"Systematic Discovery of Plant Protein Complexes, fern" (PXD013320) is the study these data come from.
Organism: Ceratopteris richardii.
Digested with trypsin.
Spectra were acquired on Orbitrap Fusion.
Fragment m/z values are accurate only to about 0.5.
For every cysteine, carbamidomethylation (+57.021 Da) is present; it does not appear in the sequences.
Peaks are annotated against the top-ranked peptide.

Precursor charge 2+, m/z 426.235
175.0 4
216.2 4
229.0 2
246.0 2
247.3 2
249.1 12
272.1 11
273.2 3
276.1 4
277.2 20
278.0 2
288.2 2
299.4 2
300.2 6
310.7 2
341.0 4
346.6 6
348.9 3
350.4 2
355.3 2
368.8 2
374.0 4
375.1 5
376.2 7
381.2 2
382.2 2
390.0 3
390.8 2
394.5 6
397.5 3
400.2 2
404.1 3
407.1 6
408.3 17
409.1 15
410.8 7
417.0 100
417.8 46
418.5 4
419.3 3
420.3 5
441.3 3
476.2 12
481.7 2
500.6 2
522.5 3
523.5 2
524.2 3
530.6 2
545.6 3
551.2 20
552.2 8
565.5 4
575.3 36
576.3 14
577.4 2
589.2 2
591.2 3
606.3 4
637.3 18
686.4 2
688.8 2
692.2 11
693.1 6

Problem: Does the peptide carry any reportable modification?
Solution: Modifications to report: none.

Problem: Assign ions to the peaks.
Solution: 417.0 is precursor-H2O(2+); 575.3 is y5; 277.2 is b2; 576.3 is y5 13C; 476.2 is y4; 249.1 is a2; 376.2 is b3; 375.1 is y3; 606.3 is b5

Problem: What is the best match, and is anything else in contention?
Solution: YLVTEAR [almost certain, 98%]

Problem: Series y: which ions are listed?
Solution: y3, y4 and y5.

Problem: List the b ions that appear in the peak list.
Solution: b2, b3 and b5.